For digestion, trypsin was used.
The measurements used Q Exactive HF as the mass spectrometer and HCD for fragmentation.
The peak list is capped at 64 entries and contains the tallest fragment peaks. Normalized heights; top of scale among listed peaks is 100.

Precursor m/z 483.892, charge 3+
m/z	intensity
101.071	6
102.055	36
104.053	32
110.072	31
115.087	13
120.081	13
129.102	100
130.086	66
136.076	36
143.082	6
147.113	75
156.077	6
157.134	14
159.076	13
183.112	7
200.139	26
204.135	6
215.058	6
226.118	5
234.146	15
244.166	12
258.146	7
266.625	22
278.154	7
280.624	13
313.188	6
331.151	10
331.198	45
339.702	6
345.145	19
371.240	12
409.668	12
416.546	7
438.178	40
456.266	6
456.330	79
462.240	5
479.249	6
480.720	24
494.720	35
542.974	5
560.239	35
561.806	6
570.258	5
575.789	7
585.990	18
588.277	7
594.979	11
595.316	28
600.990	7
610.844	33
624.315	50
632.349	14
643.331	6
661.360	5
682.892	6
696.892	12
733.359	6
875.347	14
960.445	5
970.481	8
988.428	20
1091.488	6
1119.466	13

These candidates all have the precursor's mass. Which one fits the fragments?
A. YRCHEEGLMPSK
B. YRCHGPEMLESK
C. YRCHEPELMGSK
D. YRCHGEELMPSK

Answer: A, YRCHEEGLMPSK.

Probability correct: 99%
Peak identities: y1-H2O (129.102); y1 (147.113); y1-NH3 (130.086); y3 (331.198); b7^2+ (438.178); E immonium (102.055); Y immonium (136.076); b4 (560.239); b8^2+ (494.720); M immonium (104.053); H immonium (110.072); b8 (988.428); b5^2+ (345.145); y2 (234.146); y6 (632.349); b7 (875.347); b4^2+ (280.624); b9 (1119.466); b6^2+ (409.668); y3-H2O (313.188); y4 (462.240)